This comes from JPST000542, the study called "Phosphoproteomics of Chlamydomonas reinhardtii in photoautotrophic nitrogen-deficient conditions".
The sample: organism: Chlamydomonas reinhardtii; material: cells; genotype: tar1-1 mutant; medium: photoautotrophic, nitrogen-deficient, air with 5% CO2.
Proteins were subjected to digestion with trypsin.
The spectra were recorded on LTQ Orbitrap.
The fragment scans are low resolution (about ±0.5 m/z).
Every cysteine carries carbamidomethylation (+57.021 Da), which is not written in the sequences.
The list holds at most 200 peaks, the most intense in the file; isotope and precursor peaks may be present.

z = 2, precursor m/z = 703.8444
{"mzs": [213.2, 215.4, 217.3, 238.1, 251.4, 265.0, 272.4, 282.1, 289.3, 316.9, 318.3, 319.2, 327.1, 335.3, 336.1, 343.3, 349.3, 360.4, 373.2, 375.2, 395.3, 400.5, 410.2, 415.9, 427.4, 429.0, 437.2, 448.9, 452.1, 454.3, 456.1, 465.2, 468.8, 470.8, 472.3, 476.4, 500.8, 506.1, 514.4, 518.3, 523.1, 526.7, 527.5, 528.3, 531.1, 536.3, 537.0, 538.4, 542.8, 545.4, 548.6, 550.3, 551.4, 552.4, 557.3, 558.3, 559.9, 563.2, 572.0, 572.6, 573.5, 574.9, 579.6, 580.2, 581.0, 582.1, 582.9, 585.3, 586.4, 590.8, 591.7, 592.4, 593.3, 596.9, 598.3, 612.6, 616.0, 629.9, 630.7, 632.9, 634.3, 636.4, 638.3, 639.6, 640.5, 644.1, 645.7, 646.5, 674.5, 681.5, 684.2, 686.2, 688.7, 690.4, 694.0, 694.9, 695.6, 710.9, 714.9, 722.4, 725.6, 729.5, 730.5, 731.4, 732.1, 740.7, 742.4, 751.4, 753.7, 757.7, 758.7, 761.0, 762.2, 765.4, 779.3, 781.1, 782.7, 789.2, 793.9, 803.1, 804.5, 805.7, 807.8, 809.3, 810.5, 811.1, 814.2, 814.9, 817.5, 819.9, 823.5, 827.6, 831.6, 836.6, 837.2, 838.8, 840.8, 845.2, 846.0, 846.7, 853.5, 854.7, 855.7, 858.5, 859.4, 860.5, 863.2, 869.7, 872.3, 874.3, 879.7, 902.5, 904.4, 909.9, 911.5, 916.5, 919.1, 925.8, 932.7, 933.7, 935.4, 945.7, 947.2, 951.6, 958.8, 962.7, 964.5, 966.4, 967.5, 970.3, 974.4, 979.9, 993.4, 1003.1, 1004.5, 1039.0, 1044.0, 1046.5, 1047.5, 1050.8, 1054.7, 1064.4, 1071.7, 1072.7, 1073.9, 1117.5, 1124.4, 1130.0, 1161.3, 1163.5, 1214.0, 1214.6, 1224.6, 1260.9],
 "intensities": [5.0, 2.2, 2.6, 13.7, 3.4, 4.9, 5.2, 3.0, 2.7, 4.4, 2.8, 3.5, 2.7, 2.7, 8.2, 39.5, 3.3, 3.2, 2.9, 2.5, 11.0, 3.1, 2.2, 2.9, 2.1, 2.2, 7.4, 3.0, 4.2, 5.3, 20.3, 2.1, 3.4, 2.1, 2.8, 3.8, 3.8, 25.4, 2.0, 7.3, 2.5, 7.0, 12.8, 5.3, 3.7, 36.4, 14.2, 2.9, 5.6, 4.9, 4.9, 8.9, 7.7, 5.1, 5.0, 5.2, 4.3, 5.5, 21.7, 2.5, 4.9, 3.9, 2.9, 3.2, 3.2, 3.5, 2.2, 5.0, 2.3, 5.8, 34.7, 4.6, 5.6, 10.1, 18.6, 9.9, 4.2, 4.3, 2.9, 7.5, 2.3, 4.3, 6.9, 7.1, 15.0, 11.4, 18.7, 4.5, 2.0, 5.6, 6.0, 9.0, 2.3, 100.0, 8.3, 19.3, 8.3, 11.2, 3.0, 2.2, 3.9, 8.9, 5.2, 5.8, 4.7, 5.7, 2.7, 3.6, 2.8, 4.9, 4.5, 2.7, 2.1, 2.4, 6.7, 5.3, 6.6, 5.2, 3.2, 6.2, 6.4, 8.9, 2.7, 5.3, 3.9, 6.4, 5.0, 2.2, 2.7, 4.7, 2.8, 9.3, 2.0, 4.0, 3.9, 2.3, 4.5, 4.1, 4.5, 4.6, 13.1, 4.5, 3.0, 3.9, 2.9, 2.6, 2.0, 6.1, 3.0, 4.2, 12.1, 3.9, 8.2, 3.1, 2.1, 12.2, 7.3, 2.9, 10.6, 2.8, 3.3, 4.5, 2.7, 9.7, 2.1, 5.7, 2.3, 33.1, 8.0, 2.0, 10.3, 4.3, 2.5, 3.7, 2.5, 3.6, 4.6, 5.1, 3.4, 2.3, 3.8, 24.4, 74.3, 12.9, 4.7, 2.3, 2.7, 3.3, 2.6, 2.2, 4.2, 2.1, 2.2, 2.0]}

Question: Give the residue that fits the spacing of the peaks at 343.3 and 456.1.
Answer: A gap of 112.8 fits leucine or isoleucine (L/I), residue mass 113.1.

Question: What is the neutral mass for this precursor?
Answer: 1405.674 Da, from (m/z − 1.00728) × 2.

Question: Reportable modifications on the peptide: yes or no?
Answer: Reportable modification: yes; phosphorylation on S1.

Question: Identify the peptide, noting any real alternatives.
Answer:
1) S[+79.9663]PAPFSAAAALPAR, firm, 99%

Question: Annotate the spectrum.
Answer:
- 343.3: y3
- 456.1: y4
- 598.3: y6
- 827.6: y9
- 974.4: y10
- 1071.7: y11
- 536.3: y11 2+
- 572.0: y12 2+
- 265.0: b2
- 336.1: b3
- 951.6: b10
- 1064.4: b11
- 238.1: b3-H3PO4
- 640.5: b7-H3PO4
- 853.5: b10-H3PO4
- 966.4: b11-H3PO4
- 1046.5: b11-H2O
- 527.5: y5 or y11-H2O 2+
- 694.9: p-H2O 2+
- 967.5: b11-H3PO4 13C
- 1047.5: b11-H2O 13C
- 1072.7: y11 13C

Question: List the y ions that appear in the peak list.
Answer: y3, y4, y6, y9, y10, y11 and y12.

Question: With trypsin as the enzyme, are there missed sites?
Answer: Count: 0.

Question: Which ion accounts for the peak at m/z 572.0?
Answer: m/z 572.0, ion y12 2+, the last 12 residues (APFSAAAALPAR), charge 2+.

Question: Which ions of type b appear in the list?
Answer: b2, b3, b10 and b11.